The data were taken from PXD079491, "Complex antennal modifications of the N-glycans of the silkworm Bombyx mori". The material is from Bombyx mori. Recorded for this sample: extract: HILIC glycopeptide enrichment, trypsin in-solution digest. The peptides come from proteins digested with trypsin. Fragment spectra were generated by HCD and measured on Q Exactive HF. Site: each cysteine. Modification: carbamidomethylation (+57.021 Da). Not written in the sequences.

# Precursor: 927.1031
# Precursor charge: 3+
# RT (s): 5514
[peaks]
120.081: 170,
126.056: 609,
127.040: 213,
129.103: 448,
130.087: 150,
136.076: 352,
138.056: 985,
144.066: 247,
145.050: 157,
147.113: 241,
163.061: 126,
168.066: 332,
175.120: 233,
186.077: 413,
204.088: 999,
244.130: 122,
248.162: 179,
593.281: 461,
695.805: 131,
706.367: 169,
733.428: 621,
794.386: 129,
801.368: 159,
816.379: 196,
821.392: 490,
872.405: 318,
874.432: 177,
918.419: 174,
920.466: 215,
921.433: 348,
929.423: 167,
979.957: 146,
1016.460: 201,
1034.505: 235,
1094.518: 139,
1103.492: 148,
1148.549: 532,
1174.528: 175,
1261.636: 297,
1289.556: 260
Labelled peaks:
147.113  y1 +K
248.162  y2 +T
593.281  y5 +SEE
706.367  y6 +I
821.392  y7 +D
920.466  y8 +V
1034.505  y9 +N
1148.549  y10 +N
1261.636  y11 +L
801.368  b6
872.405  b7 +A
929.423  b8 +G
1016.460  b9 +S
1103.492  b10 +S
1174.528  b11 +A
1289.556  b12 +D
695.805  b13^2+ +T
816.379  b15^2+ +QL
979.957  b18^2+ +NNV
129.103  y1-H2O
130.087  y1-NH3
794.386  y14-H2O^2+
921.433  prec-NH3^3+
Interpretation: RWENNTAGSSADTQLNNVDISEETK - near certain
Modified residues: none; Molecular formula: C113H179N35O47; Calculated mass: 2778.2693 Da; Cleavages seen: 17 of 24; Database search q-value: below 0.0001; From protein: RRM domain-containing protein (101738259, A0A8R1WII4); Species: Bombyx mori; Residues the ladder does not order: R1-T6, S21-E23